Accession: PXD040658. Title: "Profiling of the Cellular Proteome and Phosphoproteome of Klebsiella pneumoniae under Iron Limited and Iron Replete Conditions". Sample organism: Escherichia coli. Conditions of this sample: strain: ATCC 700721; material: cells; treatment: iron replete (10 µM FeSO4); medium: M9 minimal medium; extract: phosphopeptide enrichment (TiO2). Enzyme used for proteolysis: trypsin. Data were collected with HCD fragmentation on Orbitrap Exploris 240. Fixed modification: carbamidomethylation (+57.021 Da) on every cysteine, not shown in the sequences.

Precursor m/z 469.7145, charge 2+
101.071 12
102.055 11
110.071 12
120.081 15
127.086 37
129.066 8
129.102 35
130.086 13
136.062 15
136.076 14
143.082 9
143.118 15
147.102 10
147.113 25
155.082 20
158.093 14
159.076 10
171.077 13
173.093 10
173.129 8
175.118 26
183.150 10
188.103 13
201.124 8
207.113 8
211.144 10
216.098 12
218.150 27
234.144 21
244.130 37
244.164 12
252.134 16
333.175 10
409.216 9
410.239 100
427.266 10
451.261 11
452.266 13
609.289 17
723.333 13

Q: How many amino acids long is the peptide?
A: Peptide length = 8 residues.

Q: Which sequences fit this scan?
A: NTNFEDAK
Estimated confidence: 99%

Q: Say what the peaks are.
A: 102.055 [imm. E] | 120.081 [imm. F] | 129.102 [y1-H2O] | 130.086 [y1-NH3] | 147.113 [y1] | 188.103 [a2] | 201.124 [y2-NH3] | 216.098 [b2] | 218.150 [y2] | 333.175 [y3] | 609.289 [y5] | 723.333 [y6]

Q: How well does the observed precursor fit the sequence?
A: The error is +0.3 ppm relative to the theoretical m/z of 469.7143.

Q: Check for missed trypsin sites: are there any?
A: None.

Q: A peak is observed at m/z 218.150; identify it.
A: m/z 218.150 is assigned as y2, that is, the last 2 residues (AK), charge 1+.